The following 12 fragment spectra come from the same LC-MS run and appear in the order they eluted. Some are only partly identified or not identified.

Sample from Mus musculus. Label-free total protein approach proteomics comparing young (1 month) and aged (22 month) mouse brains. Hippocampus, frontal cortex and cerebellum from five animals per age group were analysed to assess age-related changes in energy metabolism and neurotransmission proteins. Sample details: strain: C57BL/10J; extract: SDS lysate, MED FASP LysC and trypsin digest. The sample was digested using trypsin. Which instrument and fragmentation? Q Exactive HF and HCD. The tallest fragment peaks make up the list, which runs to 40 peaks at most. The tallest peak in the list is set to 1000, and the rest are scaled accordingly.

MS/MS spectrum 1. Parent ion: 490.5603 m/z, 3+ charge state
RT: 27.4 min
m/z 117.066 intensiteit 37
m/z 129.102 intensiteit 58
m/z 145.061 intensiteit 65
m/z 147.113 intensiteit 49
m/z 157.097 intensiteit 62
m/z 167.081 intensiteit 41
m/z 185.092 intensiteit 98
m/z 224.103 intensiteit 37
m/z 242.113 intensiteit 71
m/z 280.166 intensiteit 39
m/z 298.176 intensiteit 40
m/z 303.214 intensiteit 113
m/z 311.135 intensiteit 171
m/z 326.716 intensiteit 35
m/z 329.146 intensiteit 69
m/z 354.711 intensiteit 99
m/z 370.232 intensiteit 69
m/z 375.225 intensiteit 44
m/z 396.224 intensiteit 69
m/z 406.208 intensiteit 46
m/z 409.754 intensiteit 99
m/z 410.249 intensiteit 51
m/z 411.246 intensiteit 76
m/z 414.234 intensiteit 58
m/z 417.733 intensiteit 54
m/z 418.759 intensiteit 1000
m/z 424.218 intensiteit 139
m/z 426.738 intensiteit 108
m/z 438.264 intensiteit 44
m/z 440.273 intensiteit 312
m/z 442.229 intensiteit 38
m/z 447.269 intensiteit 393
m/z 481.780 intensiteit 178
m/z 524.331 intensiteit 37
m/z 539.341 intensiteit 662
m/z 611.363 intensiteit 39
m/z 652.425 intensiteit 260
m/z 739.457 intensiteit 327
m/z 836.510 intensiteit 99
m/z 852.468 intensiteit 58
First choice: (-17.03)-QEYDEGGPSIVHR
Posterior probability: 90%
Other contenders: nothing close
Modifications: cyclisation to pyroglutamate on the N-terminus; Mass error: +0.5 ppm; Neutral mass: 1468.659 Da
Ion assignments: y(6)^2+ at 354.711, y(3) at 411.246, y(4) at 524.331, y(5) at 611.363

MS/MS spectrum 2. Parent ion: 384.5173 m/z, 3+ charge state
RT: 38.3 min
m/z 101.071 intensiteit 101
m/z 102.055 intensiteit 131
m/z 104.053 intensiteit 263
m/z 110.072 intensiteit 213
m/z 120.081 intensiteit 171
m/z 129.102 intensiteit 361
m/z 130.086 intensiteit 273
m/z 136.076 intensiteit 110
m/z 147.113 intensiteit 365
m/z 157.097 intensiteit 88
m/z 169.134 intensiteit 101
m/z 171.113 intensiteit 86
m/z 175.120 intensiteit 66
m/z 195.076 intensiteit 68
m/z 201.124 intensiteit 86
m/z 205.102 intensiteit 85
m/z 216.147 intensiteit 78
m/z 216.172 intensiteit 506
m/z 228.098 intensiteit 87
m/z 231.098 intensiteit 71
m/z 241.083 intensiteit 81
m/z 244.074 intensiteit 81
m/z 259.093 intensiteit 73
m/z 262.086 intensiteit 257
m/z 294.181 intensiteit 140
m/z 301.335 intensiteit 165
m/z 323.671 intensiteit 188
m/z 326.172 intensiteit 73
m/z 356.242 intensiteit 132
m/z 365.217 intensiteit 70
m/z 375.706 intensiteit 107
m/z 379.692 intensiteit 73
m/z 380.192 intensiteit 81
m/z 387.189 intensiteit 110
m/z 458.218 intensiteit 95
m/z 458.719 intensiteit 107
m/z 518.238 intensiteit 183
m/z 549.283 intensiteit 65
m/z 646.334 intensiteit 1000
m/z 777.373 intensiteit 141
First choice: LGCTMPMRDK
Posterior probability: 99%
Other contenders: nothing close
Modifications: none; Mass error: +0.3 ppm; Neutral mass: 1150.530 Da
Ion assignments: immonium M at 104.053, y(1)-H2O at 129.102, y(1)-NH3 at 130.086, y(1) at 147.113, b(2) at 171.113, int GCT-H2O at 244.074, int GCT at 262.086, y(5)^2+ at 323.671, y(4) at 549.283, y(5) at 646.334, y(6) at 777.373

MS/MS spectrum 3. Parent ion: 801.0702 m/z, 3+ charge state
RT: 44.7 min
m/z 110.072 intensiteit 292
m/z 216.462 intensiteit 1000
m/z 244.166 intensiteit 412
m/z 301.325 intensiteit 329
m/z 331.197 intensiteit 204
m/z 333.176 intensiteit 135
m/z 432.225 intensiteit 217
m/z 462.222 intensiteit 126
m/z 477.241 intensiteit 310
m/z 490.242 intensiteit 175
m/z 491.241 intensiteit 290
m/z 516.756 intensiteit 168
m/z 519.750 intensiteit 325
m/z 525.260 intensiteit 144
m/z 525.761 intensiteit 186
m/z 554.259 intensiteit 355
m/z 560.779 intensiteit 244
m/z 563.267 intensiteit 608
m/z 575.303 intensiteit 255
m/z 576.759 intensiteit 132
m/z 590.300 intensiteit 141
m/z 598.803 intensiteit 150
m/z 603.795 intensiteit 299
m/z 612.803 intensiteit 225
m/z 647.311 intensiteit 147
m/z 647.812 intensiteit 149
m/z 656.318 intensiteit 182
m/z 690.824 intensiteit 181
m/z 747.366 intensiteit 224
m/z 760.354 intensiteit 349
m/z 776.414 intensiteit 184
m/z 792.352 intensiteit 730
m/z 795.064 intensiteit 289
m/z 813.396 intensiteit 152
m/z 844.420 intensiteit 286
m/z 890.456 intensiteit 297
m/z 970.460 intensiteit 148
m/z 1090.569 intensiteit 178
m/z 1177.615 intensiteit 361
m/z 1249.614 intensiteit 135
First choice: DSLRSTPSHGSVSSLNSTGSLSPK
Posterior probability: 90%
Other contenders: nothing close
Modifications: none; Mass error: +0.3 ppm; Neutral mass: 2400.189 Da
Ion assignments: immonium H at 110.072, y(2) at 244.166, y(3) at 331.197, b(9)^2+ at 491.241, b(10)^2+ at 519.750, b(11)-H2O^2+ at 554.259, b(11)^2+ at 563.267, b(12)-H2O^2+ at 603.795, b(12)^2+ at 612.803, b(13)-H2O^2+ at 647.311, b(13)-H2O^2+ M+1 at 647.812, b(13)^2+ at 656.318, b(14)-H2O^2+ at 690.824, b(15)-H2O^2+ at 747.366, y(8) at 776.414, prec-H2O^3+ at 795.064, b(16)^2+ at 813.396, b(8) at 844.420, y(9) at 890.456, b(20)-H2O^2+ at 970.460, y(11) at 1090.569, y(12) at 1177.615

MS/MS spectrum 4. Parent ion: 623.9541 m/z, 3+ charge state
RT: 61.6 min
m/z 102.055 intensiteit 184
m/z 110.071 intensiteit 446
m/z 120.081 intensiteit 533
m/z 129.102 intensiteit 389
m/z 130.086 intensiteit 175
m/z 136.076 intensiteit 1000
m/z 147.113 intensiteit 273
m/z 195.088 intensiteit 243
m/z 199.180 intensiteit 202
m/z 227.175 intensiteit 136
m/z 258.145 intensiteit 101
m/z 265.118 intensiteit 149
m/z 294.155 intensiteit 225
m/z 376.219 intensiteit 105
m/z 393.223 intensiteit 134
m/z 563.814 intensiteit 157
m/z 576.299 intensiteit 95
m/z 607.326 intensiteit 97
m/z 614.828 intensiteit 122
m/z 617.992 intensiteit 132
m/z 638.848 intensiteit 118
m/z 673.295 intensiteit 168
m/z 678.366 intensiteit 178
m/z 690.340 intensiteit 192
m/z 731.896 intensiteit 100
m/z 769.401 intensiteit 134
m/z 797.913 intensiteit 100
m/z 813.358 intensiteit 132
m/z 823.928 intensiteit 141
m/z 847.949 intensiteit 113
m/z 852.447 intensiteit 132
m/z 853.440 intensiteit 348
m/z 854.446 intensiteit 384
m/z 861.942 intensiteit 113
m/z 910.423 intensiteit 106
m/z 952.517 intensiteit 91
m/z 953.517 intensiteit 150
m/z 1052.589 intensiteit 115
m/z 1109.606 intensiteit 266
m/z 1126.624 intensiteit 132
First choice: SPELQEEFGYNAETQK
Posterior probability: 90%
Other contenders: nothing close
Modifications: none; Mass error: -1.3 ppm; Neutral mass: 1868.840 Da
Ion assignments: immonium E at 102.055, immonium F at 120.081, y(1)-H2O at 129.102, y(1)-NH3 at 130.086, immonium Y at 136.076, y(1) at 147.113, y(2)-NH3 at 258.145, y(3) at 376.219, y(5) at 576.299, y(6) at 690.340, b(7) at 813.358, y(8) at 910.423

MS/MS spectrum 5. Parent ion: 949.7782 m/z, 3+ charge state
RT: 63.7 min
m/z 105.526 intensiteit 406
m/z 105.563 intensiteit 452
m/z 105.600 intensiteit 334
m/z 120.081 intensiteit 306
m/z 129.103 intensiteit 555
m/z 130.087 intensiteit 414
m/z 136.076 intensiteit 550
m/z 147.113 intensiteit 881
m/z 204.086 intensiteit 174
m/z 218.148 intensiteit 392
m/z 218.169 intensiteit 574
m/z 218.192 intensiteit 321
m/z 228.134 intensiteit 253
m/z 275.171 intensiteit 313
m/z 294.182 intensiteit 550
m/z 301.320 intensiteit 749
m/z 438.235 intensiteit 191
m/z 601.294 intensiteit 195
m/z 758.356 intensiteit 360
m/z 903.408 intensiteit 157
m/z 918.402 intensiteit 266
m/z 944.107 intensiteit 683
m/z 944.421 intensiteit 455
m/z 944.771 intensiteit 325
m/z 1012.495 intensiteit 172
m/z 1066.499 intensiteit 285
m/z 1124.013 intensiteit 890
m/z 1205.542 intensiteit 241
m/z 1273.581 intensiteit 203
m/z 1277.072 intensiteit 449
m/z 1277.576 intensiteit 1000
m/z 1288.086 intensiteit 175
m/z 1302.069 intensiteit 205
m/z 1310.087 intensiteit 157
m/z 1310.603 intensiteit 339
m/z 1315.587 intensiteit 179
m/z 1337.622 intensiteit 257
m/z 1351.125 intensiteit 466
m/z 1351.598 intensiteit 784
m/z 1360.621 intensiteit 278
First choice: FHARTGMIESNRDFPGLSDDYYGAK
Posterior probability: 90%
Other contenders: nothing close
Modifications: none; Mass error: +1.6 ppm; Neutral mass: 2846.313 Da
Ion assignments: immonium F at 120.081, y(1)-H2O at 129.103, y(1)-NH3 at 130.087, immonium Y at 136.076, y(1) at 147.113, y(2) at 218.148, y(3) at 275.171, y(4) at 438.235, y(5) at 601.294, b(13)^2+ at 758.356, prec-NH3^3+ at 944.107, b(19)^2+ at 1066.499, b(20)^2+ at 1124.013, b(21)^2+ at 1205.542, y(23)-NH3^2+ at 1273.581, b(23)^2+ at 1315.587

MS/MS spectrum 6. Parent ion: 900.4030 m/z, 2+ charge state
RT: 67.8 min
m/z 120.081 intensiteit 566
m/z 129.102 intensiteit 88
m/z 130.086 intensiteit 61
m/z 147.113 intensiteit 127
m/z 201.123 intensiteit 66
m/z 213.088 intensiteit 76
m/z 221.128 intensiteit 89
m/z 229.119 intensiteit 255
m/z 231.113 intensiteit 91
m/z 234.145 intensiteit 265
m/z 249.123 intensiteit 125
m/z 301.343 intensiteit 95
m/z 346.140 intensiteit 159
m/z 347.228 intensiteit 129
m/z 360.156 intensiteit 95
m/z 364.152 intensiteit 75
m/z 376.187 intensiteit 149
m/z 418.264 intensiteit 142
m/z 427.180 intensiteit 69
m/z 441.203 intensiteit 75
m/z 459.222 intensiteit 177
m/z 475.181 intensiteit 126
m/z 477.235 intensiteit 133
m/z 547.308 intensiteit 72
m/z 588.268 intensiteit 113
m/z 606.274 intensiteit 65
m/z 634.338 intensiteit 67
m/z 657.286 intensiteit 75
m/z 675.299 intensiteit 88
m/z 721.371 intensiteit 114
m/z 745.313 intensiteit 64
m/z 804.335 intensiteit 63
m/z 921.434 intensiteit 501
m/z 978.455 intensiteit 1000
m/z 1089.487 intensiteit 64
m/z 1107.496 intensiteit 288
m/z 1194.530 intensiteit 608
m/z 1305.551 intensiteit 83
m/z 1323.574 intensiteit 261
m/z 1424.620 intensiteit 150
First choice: LDFTESEGPCSSEALSK
Posterior probability: 99%
Other contenders: nothing close
Modifications: none; Mass error: -0.9 ppm; Neutral mass: 1798.791 Da
Ion assignments: immonium F at 120.081, y(1)-H2O at 129.102, y(1)-NH3 at 130.086, y(1) at 147.113, a(2) at 201.123, int FT-CO at 221.128, b(2) at 229.119, int FT-H2O at 231.113, y(2) at 234.145, int FT at 249.123, int DFT-H2O at 346.140, y(3) at 347.228, int DFT at 364.152, b(3) at 376.187, y(4) at 418.264, b(4)-H2O at 459.222, b(4) at 477.235, y(5) at 547.308, b(5)-H2O at 588.268, b(5) at 606.274, y(6) at 634.338, b(6)-H2O at 675.299, y(7) at 721.371, b(7)-H2O at 804.335, y(9) at 921.434, y(10) at 978.455, y(11)-H2O at 1089.487, y(11) at 1107.496, y(12) at 1194.530, y(13)-H2O at 1305.551, y(13) at 1323.574, y(14) at 1424.620

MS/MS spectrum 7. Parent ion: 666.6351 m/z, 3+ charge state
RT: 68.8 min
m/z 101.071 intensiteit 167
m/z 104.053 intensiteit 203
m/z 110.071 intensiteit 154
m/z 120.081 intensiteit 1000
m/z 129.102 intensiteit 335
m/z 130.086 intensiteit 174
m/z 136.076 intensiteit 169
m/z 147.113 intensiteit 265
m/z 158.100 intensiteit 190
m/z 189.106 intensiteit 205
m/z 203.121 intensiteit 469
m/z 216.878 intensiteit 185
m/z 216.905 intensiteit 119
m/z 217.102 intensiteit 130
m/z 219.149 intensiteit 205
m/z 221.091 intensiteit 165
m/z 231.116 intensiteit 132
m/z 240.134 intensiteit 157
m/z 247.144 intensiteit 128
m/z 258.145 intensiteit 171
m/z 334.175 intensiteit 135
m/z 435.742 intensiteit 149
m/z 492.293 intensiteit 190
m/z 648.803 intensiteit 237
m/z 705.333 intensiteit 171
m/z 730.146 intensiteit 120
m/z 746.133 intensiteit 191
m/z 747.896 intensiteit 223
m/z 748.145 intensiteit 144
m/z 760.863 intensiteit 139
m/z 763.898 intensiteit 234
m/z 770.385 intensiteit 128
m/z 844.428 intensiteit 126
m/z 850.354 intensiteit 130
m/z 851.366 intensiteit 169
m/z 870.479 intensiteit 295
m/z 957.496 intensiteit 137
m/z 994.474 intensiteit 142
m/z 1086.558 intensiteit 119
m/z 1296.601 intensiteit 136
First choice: LCDEQLSSQSHYDFGLR
Posterior probability: 90%
Other contenders: nothing close
Modifications: none; Mass error: -5.7 ppm; Neutral mass: 1996.883 Da
Ion assignments: immonium Q at 101.071, immonium H at 110.071, immonium F at 120.081, immonium Y at 136.076, a(2) at 189.106, b(2) at 217.102, y(4) at 492.293, y(11)^2+ at 648.803, y(13)-NH3^2+ at 760.863, y(6) at 770.385, y(8) at 994.474, y(11) at 1296.601

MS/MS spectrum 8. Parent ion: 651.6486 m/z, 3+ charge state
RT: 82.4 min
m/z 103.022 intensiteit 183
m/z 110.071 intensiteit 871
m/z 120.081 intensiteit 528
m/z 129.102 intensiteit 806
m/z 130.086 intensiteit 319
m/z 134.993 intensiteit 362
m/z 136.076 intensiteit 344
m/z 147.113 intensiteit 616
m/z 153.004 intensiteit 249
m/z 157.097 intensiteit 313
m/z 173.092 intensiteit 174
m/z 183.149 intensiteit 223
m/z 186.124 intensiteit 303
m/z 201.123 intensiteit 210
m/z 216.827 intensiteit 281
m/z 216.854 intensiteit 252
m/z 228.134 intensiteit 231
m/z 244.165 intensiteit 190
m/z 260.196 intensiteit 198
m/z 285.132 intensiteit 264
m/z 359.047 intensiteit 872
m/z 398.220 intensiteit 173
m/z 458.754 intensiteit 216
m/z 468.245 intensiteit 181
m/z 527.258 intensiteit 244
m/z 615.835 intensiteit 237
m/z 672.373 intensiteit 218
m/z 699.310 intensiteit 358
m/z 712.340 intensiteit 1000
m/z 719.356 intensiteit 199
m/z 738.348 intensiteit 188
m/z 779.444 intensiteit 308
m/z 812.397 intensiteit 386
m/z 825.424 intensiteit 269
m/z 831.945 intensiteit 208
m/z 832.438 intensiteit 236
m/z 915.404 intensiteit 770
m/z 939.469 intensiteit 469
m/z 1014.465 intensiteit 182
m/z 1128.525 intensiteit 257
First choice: HFIEQGINVCLCQSYAK
Posterior probability: 99%
Other contenders: nothing close
Modifications: none; Mass error: -2.3 ppm; Neutral mass: 1951.924 Da
Ion assignments: immonium H at 110.071, immonium F at 120.081, y(1)-H2O at 129.102, y(1)-NH3 at 130.086, immonium Y at 136.076, y(1) at 147.113, y(2)-NH3 at 201.123, int IN at 228.134, b(2) at 285.132, b(3) at 398.220, y(4) at 468.245, b(4) at 527.258, y(6) at 699.310, b(6) at 712.340, y(7) at 812.397, b(7) at 825.424, y(8) at 915.404, b(8) at 939.469, y(9) at 1014.465, y(10) at 1128.525

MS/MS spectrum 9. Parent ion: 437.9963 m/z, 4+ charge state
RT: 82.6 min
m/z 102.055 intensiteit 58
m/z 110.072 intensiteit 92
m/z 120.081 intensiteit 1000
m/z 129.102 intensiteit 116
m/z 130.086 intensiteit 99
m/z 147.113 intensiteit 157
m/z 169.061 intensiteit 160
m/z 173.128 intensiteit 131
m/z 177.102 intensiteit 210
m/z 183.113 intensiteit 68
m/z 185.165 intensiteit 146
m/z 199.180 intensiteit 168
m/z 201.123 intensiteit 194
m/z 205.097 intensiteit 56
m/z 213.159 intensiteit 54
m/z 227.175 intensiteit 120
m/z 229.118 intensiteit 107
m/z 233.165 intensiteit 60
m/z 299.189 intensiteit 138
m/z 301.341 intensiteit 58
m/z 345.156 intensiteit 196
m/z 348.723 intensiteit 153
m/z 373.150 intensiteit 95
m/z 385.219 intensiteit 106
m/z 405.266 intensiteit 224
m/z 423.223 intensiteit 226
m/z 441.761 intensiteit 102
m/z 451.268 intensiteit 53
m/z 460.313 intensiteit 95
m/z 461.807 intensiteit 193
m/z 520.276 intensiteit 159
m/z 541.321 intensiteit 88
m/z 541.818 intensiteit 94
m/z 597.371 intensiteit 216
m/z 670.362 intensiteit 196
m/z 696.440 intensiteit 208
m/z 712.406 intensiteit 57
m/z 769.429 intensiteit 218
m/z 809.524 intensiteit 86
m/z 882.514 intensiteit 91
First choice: LDPPPFSLIVETRHK
Posterior probability: 99%
Other contenders: nothing close
Modifications: none; Mass error: -3.4 ppm; Neutral mass: 1747.956 Da
Ion assignments: immonium E at 102.055, immonium H at 110.072, immonium F at 120.081, y(1)-H2O at 129.102, y(1)-NH3 at 130.086, y(1) at 147.113, int IV-CO at 185.165, int LI-CO at 199.180, a(2) at 201.123, int IV at 213.159, int LI at 227.175, b(2) at 229.118, y(6)^2+ at 385.219, b(4) at 423.223, y(7)^2+ at 441.761, b(5) at 520.276, y(4) at 541.321, y(9)^2+ at 541.818, y(5) at 670.362, y(12)^2+ at 712.406, y(6) at 769.429, y(7) at 882.514
Probably co-isolated: EGGFLLVHTVLK (3+), giving y(4) at 460.313, y(5) at 597.371, y(6) at 696.440, y(7) at 809.524

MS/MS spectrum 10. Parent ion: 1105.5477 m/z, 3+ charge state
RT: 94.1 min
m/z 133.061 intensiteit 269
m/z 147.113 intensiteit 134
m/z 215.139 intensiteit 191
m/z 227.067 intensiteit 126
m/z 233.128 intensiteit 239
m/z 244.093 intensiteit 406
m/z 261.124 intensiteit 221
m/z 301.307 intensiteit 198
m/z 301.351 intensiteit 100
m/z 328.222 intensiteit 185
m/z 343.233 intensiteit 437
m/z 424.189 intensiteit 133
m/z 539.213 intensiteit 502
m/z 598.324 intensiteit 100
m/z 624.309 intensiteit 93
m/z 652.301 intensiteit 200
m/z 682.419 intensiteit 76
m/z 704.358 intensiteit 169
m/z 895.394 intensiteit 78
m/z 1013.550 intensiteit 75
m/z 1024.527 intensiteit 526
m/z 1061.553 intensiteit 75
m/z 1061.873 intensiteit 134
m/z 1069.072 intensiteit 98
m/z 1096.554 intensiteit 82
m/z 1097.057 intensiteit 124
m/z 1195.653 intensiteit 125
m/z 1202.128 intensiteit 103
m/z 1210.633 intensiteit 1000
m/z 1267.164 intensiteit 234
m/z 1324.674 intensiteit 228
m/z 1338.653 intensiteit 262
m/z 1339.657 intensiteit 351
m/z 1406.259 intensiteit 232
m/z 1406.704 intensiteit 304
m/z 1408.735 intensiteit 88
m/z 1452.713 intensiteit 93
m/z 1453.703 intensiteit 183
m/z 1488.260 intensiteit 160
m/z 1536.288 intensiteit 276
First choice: DQPYYDIPDAPYRITVPDTYEARESIVK
Posterior probability: 90%
Other contenders: nothing close
Modifications: none; Mass error: +2.1 ppm; Neutral mass: 3313.621 Da
Ion assignments: y(1) at 147.113, y(4)-NH3^2+ at 215.139, b(2)-NH3 at 227.067, b(2) at 244.093, int PYY at 424.189, int PYYD at 539.213, y(10)^2+ at 598.324, int PYYDI at 652.301, y(12)^2+ at 704.358, b(7) at 895.394, y(26)^3+ at 1024.527, y(18)^2+ at 1069.072, y(10) at 1195.653, y(21)-NH3^2+ at 1202.128, y(21)^2+ at 1210.633, y(22)^2+ at 1267.164, y(23)^2+ at 1324.674, y(26)^2+ at 1536.288

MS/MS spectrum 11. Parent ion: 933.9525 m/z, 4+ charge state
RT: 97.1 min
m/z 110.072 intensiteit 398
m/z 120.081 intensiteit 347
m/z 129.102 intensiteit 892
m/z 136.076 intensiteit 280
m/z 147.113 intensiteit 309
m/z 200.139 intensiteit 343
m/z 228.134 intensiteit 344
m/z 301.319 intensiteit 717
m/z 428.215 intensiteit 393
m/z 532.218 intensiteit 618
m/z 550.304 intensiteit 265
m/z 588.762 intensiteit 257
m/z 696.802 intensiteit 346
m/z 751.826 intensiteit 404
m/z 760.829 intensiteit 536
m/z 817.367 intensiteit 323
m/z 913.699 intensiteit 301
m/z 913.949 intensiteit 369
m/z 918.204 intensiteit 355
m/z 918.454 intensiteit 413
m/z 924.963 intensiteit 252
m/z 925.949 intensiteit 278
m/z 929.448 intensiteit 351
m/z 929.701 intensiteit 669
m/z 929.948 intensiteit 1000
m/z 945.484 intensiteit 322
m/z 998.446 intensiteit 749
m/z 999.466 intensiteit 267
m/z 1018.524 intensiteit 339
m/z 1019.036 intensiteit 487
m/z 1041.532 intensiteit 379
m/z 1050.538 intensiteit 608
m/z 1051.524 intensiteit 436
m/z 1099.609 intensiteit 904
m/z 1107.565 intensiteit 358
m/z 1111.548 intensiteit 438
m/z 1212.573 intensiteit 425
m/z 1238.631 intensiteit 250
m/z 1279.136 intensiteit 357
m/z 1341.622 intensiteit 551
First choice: EGSSHNWQHITDQIGM(+15.99)FCFTGLKPEQVERLTK
Posterior probability: 60%
Other contenders: nothing close
Neutral mass: 3731.781 Da
Ion assignments: immonium H at 110.072, immonium F at 120.081, y(1)-H2O at 129.102, y(1) at 147.113, b(9)^2+ at 532.218, y(9)^2+ at 550.304, b(10)^2+ at 588.762, b(12)^2+ at 696.802, b(13)-H2O^2+ at 751.826, b(13)^2+ at 760.829, b(14)^2+ at 817.367, prec-H2O^4+ at 929.448, prec-NH3^4+ at 929.701, prec-NH3^4+ M+1 at 929.948, y(18)-H2O^2+ at 1041.532, y(18)^2+ at 1050.538, y(9) at 1099.609, y(22)^2+ at 1279.136
Probably co-isolated: NLEAVETLGSTSTICSDK (2+), giving b(2) at 228.134, b(4) at 428.215, y(10) at 998.446, y(12) at 1212.573, y(13) at 1341.622

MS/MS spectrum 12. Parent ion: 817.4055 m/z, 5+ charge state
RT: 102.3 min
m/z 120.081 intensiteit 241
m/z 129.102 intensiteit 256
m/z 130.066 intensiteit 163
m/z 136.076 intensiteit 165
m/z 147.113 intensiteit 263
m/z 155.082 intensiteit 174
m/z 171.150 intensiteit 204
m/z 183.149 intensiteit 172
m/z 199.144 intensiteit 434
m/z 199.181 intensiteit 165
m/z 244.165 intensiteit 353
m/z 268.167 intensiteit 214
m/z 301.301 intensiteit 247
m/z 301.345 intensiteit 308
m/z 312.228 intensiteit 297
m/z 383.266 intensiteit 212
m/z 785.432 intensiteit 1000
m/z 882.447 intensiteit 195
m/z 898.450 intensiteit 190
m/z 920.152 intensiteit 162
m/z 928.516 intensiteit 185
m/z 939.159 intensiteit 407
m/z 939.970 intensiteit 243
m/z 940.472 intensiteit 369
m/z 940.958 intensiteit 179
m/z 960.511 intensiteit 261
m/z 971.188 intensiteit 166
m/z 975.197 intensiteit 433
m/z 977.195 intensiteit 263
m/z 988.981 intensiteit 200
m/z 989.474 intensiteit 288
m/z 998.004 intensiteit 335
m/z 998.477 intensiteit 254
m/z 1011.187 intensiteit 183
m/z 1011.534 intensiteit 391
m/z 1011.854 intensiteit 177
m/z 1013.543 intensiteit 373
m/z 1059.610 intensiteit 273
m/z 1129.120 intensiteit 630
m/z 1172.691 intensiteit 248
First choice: ETTRSFSNECLGTTRPITPIDSSDFTLDIRMPGVTPK
Posterior probability: 60%
Other contenders: nothing close
Neutral mass: 4081.991 Da
Ion assignments: immonium F at 120.081, y(1)-H2O at 129.102, y(1) at 147.113, y(2) at 244.165, y(16)^2+ at 882.447, y(25)^3+ at 920.152, y(26)^3+ at 939.159, y(17)^2+ at 939.970, y(17)^2+ M+1 at 940.472, b(18)-H2O^2+ at 988.981, b(18)-NH3^2+ at 989.474, y(28)^3+ at 1011.187